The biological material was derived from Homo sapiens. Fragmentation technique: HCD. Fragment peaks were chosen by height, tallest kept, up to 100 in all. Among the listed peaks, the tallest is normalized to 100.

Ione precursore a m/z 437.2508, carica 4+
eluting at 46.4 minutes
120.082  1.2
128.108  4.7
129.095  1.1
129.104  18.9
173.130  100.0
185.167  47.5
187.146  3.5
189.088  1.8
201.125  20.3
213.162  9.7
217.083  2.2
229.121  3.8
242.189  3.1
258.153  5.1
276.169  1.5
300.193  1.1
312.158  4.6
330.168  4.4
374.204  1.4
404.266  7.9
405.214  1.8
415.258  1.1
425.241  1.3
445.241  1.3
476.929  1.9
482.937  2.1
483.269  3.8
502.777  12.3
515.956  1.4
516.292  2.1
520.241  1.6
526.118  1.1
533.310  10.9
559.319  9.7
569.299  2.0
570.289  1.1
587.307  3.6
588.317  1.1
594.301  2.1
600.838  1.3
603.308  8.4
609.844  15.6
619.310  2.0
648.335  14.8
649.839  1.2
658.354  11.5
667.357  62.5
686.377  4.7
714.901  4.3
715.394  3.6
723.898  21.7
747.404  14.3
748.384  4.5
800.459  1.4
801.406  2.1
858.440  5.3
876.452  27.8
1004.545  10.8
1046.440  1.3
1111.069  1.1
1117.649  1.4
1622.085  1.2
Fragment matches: 404.266 -> y3 | 533.310 -> y4 | 648.335 -> y5 | 747.404 -> y6 | 374.204 -> y6^2+ | 876.452 -> y7 | 1004.545 -> y8 | 502.777 -> y8^2+ | 1117.649 -> y9 | 559.319 -> y9^2+ | 609.844 -> y10^2+ | 667.357 -> y11^2+ | 445.241 -> y11^3+ | 723.898 -> y12^2+ | 482.937 -> y12^3+ | 515.956 -> y13^3+ | 201.125 -> b2 | 300.193 -> b3 | 129.104 -> y1-18 | 516.292 -> y4-17 | 258.153 -> y4-18^2+ | 858.440 -> y7-18 | 600.838 -> y10-18^2+ | 658.354 -> y11-18^2+ | 714.901 -> y12-18^2+ | 715.394 -> y12-17^2+ | 173.130 -> a2 | 185.167 -> LV-28 internal | 189.088 -> DT-28 internal | 213.162 -> LV internal | 217.083 -> DT internal | 229.121 -> ID internal | 242.189 -> LK internal | 312.158 -> IDT-18 internal | 330.168 -> IDT internal
Top candidate: SLVIDTLKEVDETRK
Assignment confidence: near certain, 99%
Competing matches: none
PTMs: none; Elemental formula: C75H132N20O27; Monoisotopic mass: 1744.9571 Da; Error: +9.7 ppm; Share of listed intensity explained: 88%; Protein's organism: Homo sapiens; Precursor neutral mass: 1744.974 Da; Order taken from the database: S1-L2, T13-K15